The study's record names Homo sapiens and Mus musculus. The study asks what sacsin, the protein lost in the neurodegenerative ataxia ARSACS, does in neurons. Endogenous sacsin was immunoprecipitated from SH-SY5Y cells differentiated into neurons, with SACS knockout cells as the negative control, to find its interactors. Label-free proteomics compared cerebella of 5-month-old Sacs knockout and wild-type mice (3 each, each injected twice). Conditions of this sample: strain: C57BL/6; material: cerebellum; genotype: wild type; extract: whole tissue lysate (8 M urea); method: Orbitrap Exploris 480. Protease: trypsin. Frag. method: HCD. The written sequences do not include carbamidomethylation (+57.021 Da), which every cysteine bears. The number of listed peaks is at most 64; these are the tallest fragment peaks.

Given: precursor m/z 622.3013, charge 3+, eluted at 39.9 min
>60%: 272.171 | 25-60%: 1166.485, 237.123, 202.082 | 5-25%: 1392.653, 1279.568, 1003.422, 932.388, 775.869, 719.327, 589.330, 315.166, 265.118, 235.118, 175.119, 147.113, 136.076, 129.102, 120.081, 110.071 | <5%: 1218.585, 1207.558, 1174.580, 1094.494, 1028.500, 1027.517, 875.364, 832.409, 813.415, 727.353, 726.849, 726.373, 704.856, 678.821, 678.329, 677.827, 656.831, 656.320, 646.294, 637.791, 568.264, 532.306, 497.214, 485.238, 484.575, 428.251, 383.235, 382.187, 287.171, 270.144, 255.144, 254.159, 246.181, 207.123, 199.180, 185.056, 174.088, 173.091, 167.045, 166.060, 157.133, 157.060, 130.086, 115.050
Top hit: SNILYAGNDRWTSDPR [probable, 90%]
PTMs: none
Neutral mass: 1863.882 Da
Order not shown by the fragments: S1-N2, A6-D14
Assigned peaks:
136.076 imm(Y)
174.088 a2
175.119 y1
185.056 b2-NH3
202.082 b2
254.159 y2-H2O
255.144 y2-NH3
272.171 y2
287.171 a3
315.166 b3
428.251 b4
637.791 y11++
719.327 y12++
775.869 y13++
832.409 y14++